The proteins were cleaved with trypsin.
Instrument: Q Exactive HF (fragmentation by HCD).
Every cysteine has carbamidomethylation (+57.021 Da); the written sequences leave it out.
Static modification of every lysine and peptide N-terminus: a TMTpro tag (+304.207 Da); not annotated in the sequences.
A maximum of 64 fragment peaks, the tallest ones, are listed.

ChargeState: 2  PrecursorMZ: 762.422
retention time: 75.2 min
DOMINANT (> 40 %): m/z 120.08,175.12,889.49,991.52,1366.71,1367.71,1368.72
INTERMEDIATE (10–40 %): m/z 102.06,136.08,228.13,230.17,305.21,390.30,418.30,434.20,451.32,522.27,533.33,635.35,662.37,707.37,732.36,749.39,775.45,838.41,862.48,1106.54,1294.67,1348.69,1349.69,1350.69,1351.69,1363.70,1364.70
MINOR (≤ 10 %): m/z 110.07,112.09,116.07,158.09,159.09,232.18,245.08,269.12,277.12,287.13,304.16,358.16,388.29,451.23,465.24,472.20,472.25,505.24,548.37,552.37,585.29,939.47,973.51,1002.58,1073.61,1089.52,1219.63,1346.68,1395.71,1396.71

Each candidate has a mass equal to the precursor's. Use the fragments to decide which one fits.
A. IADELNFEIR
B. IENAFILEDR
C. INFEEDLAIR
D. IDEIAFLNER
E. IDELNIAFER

The answer is E, IDELNIAFER. For the b and y ions, the match counts are 3 for A, 3 for B, 3 for C, 10 for D and 16 for E.

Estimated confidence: 0.99
What each peak is:
- y8+, 991.52
- y1+, 175.12
- Imm-F, 120.08
- b5+, 889.49
- y7+, 862.48
- b3+, 662.37
- whole tag, 305.21
- b1+, 418.30
- b2+, 533.33
- b4+, 775.45
- y9+, 1106.54
- a1+, 390.30
- y4+, 522.27
- internal-LN, 228.13
- y3-NH3+, 434.20
- y5+, 635.35
- Imm-E, 102.06
- y6+, 749.39
- Imm-R-NH3, 112.09
- y1-NH3+, 158.09
- y2-NH3+, 287.13
- y3+, 451.23
- internal-DE, 245.08
- y2+, 304.16
- b6+, 1002.58
- y4-NH3+, 505.24
- internal-FE, 277.12
- internal-DEL, 358.16
- y8-H2O+, 973.51
- b7+, 1073.61
- y9-NH3+, 1089.52